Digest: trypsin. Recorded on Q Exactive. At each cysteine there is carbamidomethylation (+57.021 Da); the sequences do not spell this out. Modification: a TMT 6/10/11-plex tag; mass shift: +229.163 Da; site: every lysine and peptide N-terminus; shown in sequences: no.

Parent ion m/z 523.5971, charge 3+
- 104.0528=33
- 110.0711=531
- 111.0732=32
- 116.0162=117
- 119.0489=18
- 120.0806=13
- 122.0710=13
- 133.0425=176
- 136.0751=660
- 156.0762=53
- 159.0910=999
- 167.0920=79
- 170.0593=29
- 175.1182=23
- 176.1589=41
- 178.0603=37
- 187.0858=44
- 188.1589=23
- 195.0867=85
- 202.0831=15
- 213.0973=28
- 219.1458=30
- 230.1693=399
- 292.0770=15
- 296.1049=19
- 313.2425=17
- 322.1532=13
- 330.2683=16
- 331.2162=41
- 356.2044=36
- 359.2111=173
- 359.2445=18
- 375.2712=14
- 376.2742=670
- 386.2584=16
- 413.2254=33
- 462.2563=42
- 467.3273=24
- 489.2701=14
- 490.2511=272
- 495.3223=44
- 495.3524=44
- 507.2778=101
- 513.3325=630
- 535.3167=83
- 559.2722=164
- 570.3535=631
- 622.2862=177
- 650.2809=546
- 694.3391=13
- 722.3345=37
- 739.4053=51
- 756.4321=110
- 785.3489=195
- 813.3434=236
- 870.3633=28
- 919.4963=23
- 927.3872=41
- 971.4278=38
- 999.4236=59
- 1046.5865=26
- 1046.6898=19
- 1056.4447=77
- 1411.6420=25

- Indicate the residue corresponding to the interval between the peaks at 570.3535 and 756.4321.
  They sit 186.0786 apart, and that matches tryptophan (W) (residue mass 186.0793).

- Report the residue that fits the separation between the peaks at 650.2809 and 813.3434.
  The spacing of 163.0625 matches tyrosine (Y), whose residue mass is 163.0633.

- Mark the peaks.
  104.05 -> imm(M); 110.07 -> imm(H); 111.07 -> imm(H) isotope; 133.04 -> imm(C(cam)); 136.08 -> imm(Y); 159.09 -> imm(W); 167.09 -> internal-GH-CO; 195.09 -> internal-GH; 230.17 -> cleaved tag; 292.08 -> internal-MC; 331.22 -> a1; 359.21 -> b1; 359.24 -> y1-NH3; 376.27 -> y1; 462.26 -> a2; 490.25 -> b2; 495.32 -> y2-H2O; 513.33 -> y2; 570.35 -> y3; 622.29 -> a3; 650.28 -> b3; 739.41 -> y4-NH3; 756.43 -> y4; 785.35 -> a4; 813.34 -> b4; 919.50 -> y5; 971.43 -> a5; 999.42 -> b5; 1056.44 -> b6

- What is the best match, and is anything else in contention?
  EMCYWGHK (99%)

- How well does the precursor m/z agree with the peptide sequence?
  The calculated m/z equals 523.5967; accordingly, the error equals +0.8 ppm.